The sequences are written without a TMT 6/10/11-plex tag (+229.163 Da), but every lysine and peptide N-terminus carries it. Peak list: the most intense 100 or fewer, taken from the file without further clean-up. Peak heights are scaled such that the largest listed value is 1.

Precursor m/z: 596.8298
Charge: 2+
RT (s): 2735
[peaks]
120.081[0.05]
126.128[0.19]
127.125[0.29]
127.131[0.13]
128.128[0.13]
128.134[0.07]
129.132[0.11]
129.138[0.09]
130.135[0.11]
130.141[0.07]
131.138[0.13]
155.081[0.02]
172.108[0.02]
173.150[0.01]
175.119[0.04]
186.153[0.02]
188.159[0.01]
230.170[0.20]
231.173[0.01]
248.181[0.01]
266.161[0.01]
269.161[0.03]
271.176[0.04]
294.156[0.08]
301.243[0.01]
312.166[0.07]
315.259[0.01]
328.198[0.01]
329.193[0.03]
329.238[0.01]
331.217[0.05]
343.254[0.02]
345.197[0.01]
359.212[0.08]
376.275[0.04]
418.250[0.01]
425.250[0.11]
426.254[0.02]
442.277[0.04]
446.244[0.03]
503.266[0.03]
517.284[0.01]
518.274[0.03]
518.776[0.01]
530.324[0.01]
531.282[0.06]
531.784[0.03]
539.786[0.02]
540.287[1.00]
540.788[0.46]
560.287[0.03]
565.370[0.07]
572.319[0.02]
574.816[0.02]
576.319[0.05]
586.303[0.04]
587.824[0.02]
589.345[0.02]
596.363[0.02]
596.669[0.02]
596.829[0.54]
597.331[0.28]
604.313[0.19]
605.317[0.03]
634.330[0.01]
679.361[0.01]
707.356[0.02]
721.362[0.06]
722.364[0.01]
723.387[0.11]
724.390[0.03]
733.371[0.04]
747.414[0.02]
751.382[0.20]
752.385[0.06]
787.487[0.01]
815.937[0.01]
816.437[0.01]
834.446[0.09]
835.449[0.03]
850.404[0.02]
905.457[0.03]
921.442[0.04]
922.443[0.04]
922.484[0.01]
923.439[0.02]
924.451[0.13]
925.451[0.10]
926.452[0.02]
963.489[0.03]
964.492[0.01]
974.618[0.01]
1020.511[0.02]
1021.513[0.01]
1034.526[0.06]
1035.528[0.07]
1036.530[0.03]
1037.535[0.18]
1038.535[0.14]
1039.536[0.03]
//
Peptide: ESGTFPGRI 99%
Formula: C50[13C]4H86N13[15N]O16
Theoretical neutral mass: 1191.6451 Da
Precursor error: -0.0 ppm
Matched intensity: 54%
Backbone bonds with an ion: 7 of 8
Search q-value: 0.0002
Order taken from the database: P6-G7
Explained peaks: Imm-F at 120.081, reporter ion at 126.128, reporter ion at 127.125, reporter ion at 127.131, reporter ion at 128.128, reporter ion at 128.134, reporter ion at 129.132, reporter ion at 129.138, reporter ion at 130.135, reporter ion at 130.141, reporter ion at 131.138, cleaved tag at 230.170, cleaved tag isotope at 231.173, y2-NH3 at 271.176, y3-NH3 at 328.198, a1 at 331.217, b1 at 359.212, a2 at 418.250, y4-NH3 at 425.250, y4-NH3 isotope at 426.254, y4 at 442.277, b2 at 446.244, b3 at 503.266, b8++ at 531.282, b8++ isotope at 531.784, y5-NH3 at 572.319, a4 at 576.319, b4-H2O at 586.303, precursor-H2O++ at 587.824, y5 at 589.345, precursor++ at 596.829, precursor++ isotope at 597.331, b4 at 604.313, b4 isotope at 605.317, a5 at 723.387, a5 isotope at 724.390, b5-H2O at 733.371, y7 at 747.414, b5 at 751.382, b5 isotope at 752.385, y8 at 834.446, y8 isotope at 835.449, b7 at 905.457

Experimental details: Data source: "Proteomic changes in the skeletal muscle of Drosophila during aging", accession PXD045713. Sample from Drosophila melanogaster. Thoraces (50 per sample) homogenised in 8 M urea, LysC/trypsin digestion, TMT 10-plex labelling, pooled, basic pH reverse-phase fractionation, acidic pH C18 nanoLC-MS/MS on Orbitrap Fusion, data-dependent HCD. Experimental condition: run type: fraction series; strain: w1118; material: thorax (skeletal muscle), male; mixed conditions: age 1 week and 8 weeks; fraction: 10. Proteins were cut into peptides with trypsin. Instrument = Orbitrap Fusion; fragmentation = HCD.